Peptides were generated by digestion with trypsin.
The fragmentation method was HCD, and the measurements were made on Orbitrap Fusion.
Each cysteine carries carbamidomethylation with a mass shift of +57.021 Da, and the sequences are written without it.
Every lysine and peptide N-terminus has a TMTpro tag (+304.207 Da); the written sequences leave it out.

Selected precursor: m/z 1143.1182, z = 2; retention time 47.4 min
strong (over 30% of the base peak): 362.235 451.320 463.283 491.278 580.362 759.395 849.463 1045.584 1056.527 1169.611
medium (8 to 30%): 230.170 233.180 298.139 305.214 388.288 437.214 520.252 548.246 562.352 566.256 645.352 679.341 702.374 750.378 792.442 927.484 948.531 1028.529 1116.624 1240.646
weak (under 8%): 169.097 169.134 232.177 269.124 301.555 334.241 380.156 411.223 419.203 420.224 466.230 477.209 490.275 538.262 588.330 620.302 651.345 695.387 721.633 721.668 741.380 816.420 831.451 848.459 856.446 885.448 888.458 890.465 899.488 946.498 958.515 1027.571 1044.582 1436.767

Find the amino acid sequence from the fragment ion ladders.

Given a precursor m/z of 1143.1182 and a charge of 2+, the neutral mass equals 2284.222 Da.

y ladder from the C-terminus, baseline water + proton = 19.018:
y1 451.320: +432.302 = K(+304.21)
y2 580.362: +129.042 = E
y3 695.387: +115.025 = D
y4 792.442: +97.055 = P
y5 849.463: +57.021 = G
y6 948.531: +99.068 = V
y7 1045.584: +97.053 = P
y8 1116.624: +71.040 = A
From the last y ion to the whole peptide (MH+): 1168.61 = a gap of unknown composition

Here is the b series, read from the N-terminus and starting from a proton (1.007):
b1 362.235: +361.228 = G with the terminal +304.21
b2 491.278: +129.043 = E
b3 588.330: +97.052 = P
b4 645.352: +57.022 = G
b5 702.374: +57.022 = G
b6 759.395: +57.021 = G
b7 856.446: +97.051 = P
b8 927.484: +71.038 = A
b9 1056.527: +129.043 = E
b10 1169.611: +113.084 = L/I
b11 1240.646: +71.035 = A
b13 1436.767: +196.121 = a gap that could be P + V

This spectrum was matched to GEPGGGPAELAPVGPDEK, which has a computed mass of 2284.220 Da. The masses do not tell L from I, so that choice is not read from the ladders.

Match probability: 99%
Fragment ions: 451.320 [y_1], 580.362 [y_2], 695.387 [y_3], 792.442 [y_4], 849.463 [y_5], 948.531 [y_6], 1045.584 [y_7], 1116.624 [y_8], 362.235 [b_1], 491.278 [b_2], 588.330 [b_3], 645.352 [b_4], 702.374 [b_5], 759.395 [b_6], 856.446 [b_7], 927.484 [b_8], 1056.527 [b_9], 1169.611 [b_10], 1240.646 [b_11], 1436.767 [b_13], 562.352 [y_2-H2O], 831.451 [y_5-H2O], 1027.571 [y_7-H2O], 741.380 [b_6-H2O], 334.241 [a_1], 463.283 [a_2], 899.488 [a_8], 1028.529 [a_9], 169.097 [int PA], 269.124 [int PGGG], 298.139 [int PAE], 411.223 [int PAEL], 437.214 [int PGGGPA], 466.230 [int PVGPD], 305.214 [whole tag]